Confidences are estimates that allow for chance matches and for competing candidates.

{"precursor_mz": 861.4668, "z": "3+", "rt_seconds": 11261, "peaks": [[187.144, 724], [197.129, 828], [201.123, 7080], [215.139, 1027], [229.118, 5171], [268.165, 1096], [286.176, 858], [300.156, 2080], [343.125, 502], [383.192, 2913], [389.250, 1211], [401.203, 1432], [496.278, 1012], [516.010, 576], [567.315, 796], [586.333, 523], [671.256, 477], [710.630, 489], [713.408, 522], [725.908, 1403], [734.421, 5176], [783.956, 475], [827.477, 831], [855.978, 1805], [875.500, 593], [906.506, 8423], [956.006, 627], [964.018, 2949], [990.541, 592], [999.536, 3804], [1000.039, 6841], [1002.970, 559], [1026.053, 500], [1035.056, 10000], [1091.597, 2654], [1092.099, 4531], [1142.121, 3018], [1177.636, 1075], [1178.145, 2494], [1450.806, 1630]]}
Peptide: DLATLAADTGSVPPRLEMLLETLR (0.99)
Molecular formula: C112H192N30O37S | Matched intensity: 95% | From protein: Bacteriochlorophyllide d C-20 methyltransferase (bchU, Q8KGE0) | Species: Chlorobaculum tepidum | Residues whose order the peaks leave open: D1-L2, P13-E17, M18-E21, T22-R24
Identified fragments: 187.14 = int TL-CO, 197.13 = int VP, 201.12 = a2, 215.14 = int TL, 229.12 = b2, 268.17 = int LAT-H2O, 286.18 = int LAT, 300.16 = b3, 383.19 = b4-H2O, 389.25 = y3, 401.20 = b4, 496.28 = b5-H2O, 567.32 = b6-H2O, 725.91 = y12-NH3^2, 734.42 = y12^2, 783.96 = y13^2, 827.48 = y14^2, 855.98 = y15^2, 875.50 = y7, 906.51 = y16^2, 964.02 = y17^2, 999.54 = y18^2, 1000.04 = y18^2+i, 1026.05 = y19-H2O^2, 1035.06 = y19^2, 1091.60 = y20^2, 1092.10 = y20^2+i, 1142.12 = y21^2, 1177.64 = y22^2, 1178.15 = y22^2+i, 1450.81 = y12-NH3

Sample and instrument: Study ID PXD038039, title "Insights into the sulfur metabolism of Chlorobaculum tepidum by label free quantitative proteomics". The origin of the sample is Chlorobaculum tepidum TLS. The digest was prepared with trypsin. Spectra were acquired by HCD fragmentation.